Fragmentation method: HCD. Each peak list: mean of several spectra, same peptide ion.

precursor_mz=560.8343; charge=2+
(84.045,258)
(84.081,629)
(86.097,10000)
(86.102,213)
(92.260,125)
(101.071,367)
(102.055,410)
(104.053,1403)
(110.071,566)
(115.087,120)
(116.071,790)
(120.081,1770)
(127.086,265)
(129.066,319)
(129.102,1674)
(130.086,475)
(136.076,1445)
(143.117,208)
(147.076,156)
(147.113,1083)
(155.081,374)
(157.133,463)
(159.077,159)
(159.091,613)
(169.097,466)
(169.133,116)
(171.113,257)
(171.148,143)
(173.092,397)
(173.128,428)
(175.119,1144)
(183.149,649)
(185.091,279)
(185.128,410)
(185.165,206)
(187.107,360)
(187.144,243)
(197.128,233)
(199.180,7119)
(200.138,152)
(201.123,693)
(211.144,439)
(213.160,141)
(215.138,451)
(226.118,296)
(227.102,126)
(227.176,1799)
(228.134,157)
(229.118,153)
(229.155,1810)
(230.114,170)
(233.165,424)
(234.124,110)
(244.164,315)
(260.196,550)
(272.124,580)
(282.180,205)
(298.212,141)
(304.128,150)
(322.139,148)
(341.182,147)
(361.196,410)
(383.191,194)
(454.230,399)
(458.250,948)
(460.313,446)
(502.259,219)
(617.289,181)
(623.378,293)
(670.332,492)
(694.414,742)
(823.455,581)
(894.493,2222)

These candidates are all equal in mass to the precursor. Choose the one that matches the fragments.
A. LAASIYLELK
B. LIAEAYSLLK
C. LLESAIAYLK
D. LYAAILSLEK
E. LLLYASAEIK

Choose B, LIAEAYSLLK. b and y ion matches: 3 for A, 9 for B, 4 for C, 1 for D and 4 for E.

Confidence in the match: 0.99
Annotation: imm(E-H2O) (84.045), imm(K-NH3) (84.081), imm(L/I) (86.097), imm(E) (102.055), y1-H2O (129.102), y1-NH3 (130.086), imm(Y) (136.076), y1 (147.113), int(IA-CO) (157.133), int(SL-CO) (173.128), int(IA) (185.128), a2 (199.180), int(SL) (201.123), b2 (227.176), y2 (260.196), int(AEA) (272.124), b3 (298.212), int(AYS-H2O) (304.128), int(AYS) (322.139), y4 (460.313), y5 (623.378), y6 (694.414), y7 (823.455), y8 (894.493)